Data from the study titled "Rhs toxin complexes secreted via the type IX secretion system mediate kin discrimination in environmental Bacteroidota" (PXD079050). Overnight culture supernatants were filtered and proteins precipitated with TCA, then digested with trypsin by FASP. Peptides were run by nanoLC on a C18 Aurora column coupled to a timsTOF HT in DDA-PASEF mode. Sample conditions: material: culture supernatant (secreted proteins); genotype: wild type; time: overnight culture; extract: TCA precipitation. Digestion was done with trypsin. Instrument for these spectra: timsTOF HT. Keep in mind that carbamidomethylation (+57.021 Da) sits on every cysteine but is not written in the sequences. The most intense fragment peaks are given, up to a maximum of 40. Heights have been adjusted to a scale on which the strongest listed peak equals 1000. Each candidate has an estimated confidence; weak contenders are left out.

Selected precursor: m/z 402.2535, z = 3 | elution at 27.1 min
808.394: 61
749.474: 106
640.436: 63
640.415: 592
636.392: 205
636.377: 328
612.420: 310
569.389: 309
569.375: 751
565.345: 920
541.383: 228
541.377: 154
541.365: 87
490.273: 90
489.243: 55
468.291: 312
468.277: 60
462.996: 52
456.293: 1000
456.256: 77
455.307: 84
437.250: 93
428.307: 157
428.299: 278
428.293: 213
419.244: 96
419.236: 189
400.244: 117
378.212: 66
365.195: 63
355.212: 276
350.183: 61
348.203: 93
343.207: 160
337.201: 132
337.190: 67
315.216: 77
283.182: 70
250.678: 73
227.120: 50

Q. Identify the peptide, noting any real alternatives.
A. SRVILAPLHAK
Confidence: confident, 99%

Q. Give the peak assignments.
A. 283.182: y5++, 315.216: a3, 343.207: b3, 348.203: internal-PLH, 355.212: y3, 428.299: a4, 456.293: b4, 468.291: y4, 541.383: a5, 565.345: y5, 569.375: b5, 612.420: a6, 636.377: y6, 640.415: b6, 749.474: y7